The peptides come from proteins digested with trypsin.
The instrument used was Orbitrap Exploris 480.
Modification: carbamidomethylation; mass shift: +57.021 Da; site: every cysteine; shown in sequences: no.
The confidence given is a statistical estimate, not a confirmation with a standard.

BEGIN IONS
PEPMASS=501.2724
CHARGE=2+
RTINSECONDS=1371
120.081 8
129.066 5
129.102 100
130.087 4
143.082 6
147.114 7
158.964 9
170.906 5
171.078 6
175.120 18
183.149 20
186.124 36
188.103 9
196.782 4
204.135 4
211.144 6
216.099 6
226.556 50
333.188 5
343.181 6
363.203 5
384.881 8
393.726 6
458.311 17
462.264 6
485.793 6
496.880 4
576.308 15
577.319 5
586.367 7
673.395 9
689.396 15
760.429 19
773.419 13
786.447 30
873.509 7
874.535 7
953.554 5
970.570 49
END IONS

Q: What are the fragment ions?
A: 175.12 is y1+ +R; 363.20 is y3+ +TS; 462.26 is y4+ +V; 576.31 is y5+ +N; 689.40 is y6+ +L; 786.45 is y7+ +P; 393.73 is y7++; 216.10 is b2+ +NT; 188.10 is a2+

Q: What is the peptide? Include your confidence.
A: {"NTPLNVTSR": "almost certain, 99%"}
Looks chimeric with: KAFGKPLSSQAVIR, charge 3, m/z 501.30; its peaks: 458.31 is y4+; 586.37 is y5+; 760.43 is y7+; 970.57 is y9+